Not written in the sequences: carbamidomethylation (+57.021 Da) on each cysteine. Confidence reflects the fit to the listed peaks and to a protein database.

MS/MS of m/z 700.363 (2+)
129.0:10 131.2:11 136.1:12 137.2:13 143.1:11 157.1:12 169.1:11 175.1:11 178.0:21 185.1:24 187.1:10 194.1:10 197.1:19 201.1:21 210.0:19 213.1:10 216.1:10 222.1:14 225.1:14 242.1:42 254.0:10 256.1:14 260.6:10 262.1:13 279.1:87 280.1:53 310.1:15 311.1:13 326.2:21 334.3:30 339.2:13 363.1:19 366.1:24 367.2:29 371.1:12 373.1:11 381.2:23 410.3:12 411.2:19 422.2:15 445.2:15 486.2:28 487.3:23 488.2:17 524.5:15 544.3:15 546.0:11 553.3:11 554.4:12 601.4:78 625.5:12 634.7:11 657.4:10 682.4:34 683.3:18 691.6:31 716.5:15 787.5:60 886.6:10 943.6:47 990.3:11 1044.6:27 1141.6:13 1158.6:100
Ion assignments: 136.1 Y immonium | 185.1 y1 | 225.1 b2-NH3 | 242.1 b2 | 339.2 b3-NH3 | 381.2 y3 | 544.3 y4 | 601.4 y5 | 691.6 parent-H2O²⁺ | 716.5 y6 | 787.5 y7 | 886.6 y8 | 943.6 y9 | 1044.6 y10 | 1141.6 y11-NH3 | 1158.6 y11
Rank 1: LQNTGVADGYPVR(+10)
Chance of being right: 99%
Other contenders: none close
Mods: a heavy SILAC label on R13
Molecular formula: C54[13C]6H96N14[15N]4O20
Calculated monoisotopic mass: 1398.7131 Da
Intensity explained: 38%
Bonds covered: 10 of 12
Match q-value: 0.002
Taxon: Homo sapiens
Order taken from the database: L1-Q2, P11-V12

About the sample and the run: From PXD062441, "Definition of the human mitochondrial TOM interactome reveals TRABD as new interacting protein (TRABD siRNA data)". Species: Homo sapiens. Sample details: strain: HEK293 Flp-In T-REx; material: whole cell lysate; medium: SILAC DMEM high glucose with 10% dialyzed FBS; time: 72 h after siRNA transfection; silac mix: TRABD siRNA versus non-targeting siRNA. Protein digestion was performed with trypsin. Precursors were fragmented using HCD; instrument: Orbitrap Ascend. Low-resolution MS/MS; allow 0.5 m/z on fragment masses.